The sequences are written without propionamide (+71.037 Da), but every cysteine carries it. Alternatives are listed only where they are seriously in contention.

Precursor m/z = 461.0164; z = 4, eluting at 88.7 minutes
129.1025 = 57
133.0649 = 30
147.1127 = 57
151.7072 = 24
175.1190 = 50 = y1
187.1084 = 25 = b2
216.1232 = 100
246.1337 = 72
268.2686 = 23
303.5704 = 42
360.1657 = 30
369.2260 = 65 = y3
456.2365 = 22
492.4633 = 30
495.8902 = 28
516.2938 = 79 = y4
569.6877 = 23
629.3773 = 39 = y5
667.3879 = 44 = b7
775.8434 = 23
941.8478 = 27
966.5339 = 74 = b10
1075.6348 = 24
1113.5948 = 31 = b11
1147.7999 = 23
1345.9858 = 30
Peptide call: SVRPGVAIADFVIFPPR
Chance of being right: 99%
Next best: n/a
Formula: C87H137N23O21; Monoisotopic mass: 1840.0359 Da; Precursor mass error: +0.3 ppm; Explained intensity: 38%; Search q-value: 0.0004; Source protein: Homogentisate 1,2-dioxygenase (HGD, A0A3Q1N7G4); Protein positions: 372-388; Organism: Bos taurus; Measured neutral mass: 1840.036 Da; Stretches of unproven order: S1-V2, R3-A7, I8-D10

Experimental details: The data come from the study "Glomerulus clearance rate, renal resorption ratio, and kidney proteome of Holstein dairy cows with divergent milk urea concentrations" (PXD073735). Source organism: Bos taurus. Sample details: strain: German Holstein; material: kidney cortex and medulla; medium: total mixed ration, 15% crude protein. The proteins had been digested by trypsin. Acquisition instrument: Q Exactive HF.